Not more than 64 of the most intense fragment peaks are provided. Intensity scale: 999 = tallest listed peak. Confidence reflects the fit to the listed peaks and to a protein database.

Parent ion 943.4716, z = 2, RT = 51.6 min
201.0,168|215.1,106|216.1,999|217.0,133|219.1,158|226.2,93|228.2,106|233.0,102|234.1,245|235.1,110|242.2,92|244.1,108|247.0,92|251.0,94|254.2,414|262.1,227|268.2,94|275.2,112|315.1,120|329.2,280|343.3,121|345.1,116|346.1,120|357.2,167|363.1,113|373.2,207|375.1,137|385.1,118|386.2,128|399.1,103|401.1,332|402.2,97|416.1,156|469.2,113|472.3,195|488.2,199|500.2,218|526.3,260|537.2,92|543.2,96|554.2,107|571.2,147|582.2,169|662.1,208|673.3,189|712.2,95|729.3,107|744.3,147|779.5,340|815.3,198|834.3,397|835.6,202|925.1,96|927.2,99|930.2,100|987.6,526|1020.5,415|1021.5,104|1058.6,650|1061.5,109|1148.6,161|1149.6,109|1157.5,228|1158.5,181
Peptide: TNLPGVFVAGDAAFYESK (prob. 99%)
Monoisotopic mass: 1884.9258 Da
Error: +1.5 ppm
Matched intensity: 43%
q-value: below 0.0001
Protein: Ferredoxin--NADP reductase 1 (ycgT, O31475)
Precursor neutral mass: 1884.929 Da
Labelled peaks:
b2: 216.1
y10: 1058.6
y9: 987.6
y15^2: 779.5
b3: 329.2
y4: 526.3
y2: 234.1
y11: 1157.5
y7: 815.3
y5: 673.3
y11 iso1: 1158.5
b6: 582.2
y6: 744.3
y3-NH3: 346.1
y3-H2O: 345.1
y3: 363.1
a6: 554.2
b7: 729.3
y8: 930.2
b7-NH3: 712.2

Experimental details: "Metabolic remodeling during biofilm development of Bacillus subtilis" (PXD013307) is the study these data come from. Source species: Bacillus subtilis subsp. subtilis NCIB 3610 = ATCC 6051 = DSM 10. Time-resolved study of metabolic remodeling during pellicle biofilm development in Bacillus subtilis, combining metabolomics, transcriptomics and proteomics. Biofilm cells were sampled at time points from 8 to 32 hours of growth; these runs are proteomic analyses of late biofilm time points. Conditions of this sample: strain: NCIB 3610; material: pellicle biofilm cells; time: 28 h. Proteins were cut into peptides with trypsin. Peptides were fragmented with HCD. Fragments were measured at unit resolution, so match them within 0.5 m/z.